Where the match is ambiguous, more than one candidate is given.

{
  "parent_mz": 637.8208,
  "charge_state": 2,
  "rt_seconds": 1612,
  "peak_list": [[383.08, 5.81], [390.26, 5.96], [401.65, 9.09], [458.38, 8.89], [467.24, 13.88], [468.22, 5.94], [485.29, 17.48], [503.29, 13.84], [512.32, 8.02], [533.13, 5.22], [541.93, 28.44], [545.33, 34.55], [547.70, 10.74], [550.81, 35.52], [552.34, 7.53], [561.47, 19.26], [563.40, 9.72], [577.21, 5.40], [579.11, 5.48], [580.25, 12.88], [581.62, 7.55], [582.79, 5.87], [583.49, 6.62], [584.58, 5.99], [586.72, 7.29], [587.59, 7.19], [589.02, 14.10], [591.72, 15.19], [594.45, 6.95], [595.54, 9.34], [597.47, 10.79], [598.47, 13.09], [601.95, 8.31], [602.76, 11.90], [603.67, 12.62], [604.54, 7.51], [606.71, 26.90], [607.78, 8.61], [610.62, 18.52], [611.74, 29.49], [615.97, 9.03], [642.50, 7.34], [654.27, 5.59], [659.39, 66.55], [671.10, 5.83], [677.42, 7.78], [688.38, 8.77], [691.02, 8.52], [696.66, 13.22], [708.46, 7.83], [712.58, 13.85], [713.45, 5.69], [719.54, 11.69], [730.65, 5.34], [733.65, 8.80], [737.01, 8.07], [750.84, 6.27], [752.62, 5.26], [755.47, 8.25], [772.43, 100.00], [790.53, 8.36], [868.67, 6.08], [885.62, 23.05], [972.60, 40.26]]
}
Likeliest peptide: SSQSLLNSS(-18.01)NQK
Confidence: medium, 65%
Lower-ranked matches: SSQSLLNS(-18.01)SNQK - very low, 20%
The doubt is over which residue is modified.
Precursor neutral mass: 1273.627 Da
Peak identities (best match):
| m/z | ion |
|---|---|
| 390.26 | b4+ |
| 458.38 | y4+ |
| 485.29 | b5-H2O+ |
| 503.29 | b5+ |
| 545.33 | y5+ |
| 550.81 | y10++ |
| 594.45 | y11++ |
| 598.47 | b6-H2O+ |
| 659.39 | y6+ |
| 755.47 | y7-NH3+ |
| 772.43 | y7+ |
| 885.62 | y8+ |
| 972.60 | y9+ |

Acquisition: Species in the dataset: Mus musculus and Rattus norvegicus. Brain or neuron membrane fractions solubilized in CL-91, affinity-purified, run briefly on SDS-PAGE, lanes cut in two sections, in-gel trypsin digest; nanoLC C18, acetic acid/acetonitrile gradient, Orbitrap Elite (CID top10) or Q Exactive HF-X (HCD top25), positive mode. The peptides result from digestion with trypsin. The fragment scans are low resolution (about ±0.5 m/z).